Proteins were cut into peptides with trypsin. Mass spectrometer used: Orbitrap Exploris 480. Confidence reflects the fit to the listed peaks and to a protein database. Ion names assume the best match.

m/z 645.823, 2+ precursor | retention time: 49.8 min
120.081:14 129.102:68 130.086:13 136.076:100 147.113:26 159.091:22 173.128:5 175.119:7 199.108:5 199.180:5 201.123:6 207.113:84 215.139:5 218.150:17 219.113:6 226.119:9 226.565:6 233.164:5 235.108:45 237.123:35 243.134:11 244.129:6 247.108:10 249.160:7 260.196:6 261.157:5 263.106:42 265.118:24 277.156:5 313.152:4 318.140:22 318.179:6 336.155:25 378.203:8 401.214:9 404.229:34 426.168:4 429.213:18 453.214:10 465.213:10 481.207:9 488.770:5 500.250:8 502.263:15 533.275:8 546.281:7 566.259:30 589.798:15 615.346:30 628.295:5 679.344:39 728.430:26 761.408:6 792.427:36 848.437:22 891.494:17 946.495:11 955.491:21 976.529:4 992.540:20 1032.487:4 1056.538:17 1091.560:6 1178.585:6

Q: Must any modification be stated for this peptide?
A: Yes - oxidation on M8.

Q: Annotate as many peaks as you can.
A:
y(1)	147.113
y(2)	261.157
y(3)	318.179
y(4)	465.213
y(5)	566.259
y(6)	679.344
y(7)	792.427
y(8)	955.491
y(9)	1056.538
b(2)	235.108
b(3)	336.155
y(1)-H2O	129.102
y(1)-NH3	130.086
y(2)-NH3	244.129
y(4)-CH4SO	401.214
y(5)-CH4SO	502.263
y(6)-CH4SO	615.346
y(7)-CH4SO	728.430
y(8)-CH4SO	891.494
y(9)-CH4SO	992.540
b(4)-H2O	481.207
a(2)	207.113
internal-LT	215.139
internal-YT-CO	237.123
internal-YT-H2O	247.108
internal-YI-CO	249.160
internal-YT	265.118
internal-YI	277.156
internal-TYI	378.203
imm Y	136.076

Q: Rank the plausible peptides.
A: AYTYILTM[Oxidation]GNK (high, 99%)

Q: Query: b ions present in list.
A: b2 and b3.

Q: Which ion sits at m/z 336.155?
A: What appears at m/z 336.155 is b(3), namely the first 3 residues (AYT), charge 1+.

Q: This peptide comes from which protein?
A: Probable glycine dehydrogenase (decarboxylating) subunit 2 (gcvPB, H9UCE6), residues 328 to 338.